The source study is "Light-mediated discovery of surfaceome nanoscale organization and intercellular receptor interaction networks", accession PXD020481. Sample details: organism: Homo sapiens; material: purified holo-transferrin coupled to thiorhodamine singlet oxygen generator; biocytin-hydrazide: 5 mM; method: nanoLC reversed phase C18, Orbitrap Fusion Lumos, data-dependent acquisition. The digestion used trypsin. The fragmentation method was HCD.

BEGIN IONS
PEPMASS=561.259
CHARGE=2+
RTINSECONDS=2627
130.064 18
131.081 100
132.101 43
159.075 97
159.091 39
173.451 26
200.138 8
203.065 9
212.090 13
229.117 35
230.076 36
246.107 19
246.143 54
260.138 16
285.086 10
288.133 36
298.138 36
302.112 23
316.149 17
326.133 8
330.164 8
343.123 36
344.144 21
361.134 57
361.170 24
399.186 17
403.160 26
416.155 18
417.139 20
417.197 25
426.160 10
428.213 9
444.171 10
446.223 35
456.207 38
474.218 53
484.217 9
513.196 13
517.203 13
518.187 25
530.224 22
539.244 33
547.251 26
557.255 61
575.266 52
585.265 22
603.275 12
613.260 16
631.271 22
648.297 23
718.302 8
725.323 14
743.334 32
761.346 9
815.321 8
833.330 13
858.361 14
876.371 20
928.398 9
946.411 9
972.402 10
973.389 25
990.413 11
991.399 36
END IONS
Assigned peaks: a2 (131.08) | y1 (132.10) | b2 (159.08) | immonium W (159.09) | internal-SD (203.07) | y2-NH3 (229.12) | internal-DN (230.08) | b3 (246.11) | y2 (246.14) | internal-TW-CO (260.14) | internal-TW (288.13) | internal-SDL-H2O (298.14) | internal-WD (302.11) | internal-SDL (316.15) | internal-DLT (330.16) | b4-H2O (343.12) | y3-NH3 (344.14) | b4 (361.13) | y3 (361.17) | internal-TWD (403.16) | internal-WDN (416.16) | internal-SDLT (417.20) | a5 (446.22) | b5-H2O (456.21) | b5 (474.22) | internal-TWDN (517.20) | y4-NH3 (530.22) | y4 (547.25) | b6-H2O (557.26) | b6 (575.27) | y5-NH3 (631.27) | y5 (648.30) | b7-H2O (743.33) | b7 (761.35) | b8-H2O (858.36) | b8 (876.37) | y8-NH3 (946.41) | b9-H2O (972.40) | b9-NH3 (973.39) | b9 (990.41)
Possible sequences: {"SASDLTWDNL": "99%"}
Modifications: none | Calculated mass: 1120.5037 Da | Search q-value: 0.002 | Source protein: Serotransferrin (TF, P02787) | Position in protein: 454-463 | Species: Homo sapiens | Observed mass: 1120.503 Da | Specificity: one end was not made by the enzyme | Stretches of unproven order: S1-A2